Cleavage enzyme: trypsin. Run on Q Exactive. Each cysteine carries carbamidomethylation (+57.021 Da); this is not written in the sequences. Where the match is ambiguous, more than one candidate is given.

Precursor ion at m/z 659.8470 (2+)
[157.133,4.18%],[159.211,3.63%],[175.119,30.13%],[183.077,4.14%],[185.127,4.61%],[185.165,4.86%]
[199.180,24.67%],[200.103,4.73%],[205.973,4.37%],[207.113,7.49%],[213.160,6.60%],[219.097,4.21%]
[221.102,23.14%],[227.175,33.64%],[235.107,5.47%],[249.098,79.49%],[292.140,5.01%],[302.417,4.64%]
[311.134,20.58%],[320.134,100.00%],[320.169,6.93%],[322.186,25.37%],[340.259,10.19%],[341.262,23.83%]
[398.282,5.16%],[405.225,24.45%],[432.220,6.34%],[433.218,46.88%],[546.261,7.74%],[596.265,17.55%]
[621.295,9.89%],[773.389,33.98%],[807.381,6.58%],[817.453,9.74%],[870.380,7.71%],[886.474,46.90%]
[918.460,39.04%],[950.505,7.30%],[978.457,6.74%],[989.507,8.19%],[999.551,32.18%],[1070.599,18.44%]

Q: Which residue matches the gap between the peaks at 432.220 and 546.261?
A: Delta = 114.041; match: asparagine (N) (residue mass 114.043).

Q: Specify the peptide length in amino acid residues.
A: Peptide length = 11 residues.

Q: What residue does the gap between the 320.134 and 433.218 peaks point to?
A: Gap 113.084: leucine or isoleucine (L/I), residue mass 113.084.

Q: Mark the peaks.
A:
175.119	y1
432.220	y3
546.261	y4
773.389	y6
886.474	y7
999.551	y8
1070.599	y9
249.098	b2
320.134	b3
433.218	b4
221.102	a2
292.140	a3
405.225	a4
157.133	int. AL-CO
185.127	int. AL
199.180	int. LL-CO
227.175	int. LL
322.186	int. HAL

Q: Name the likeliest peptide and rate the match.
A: (-17.03)-QHALLNLNQER [very strong, 99%]

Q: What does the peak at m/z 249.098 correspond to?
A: The peak at m/z 249.098 belongs to b2, i.e. the first 2 residues (QH), charge 1+.

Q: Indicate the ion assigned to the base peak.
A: m/z 320.134 represents b3, namely the first 3 residues (QHA), charge 1+.

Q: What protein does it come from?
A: Probable outer membrane protein (PA2900, Q9HZU7), residues 93 to 103.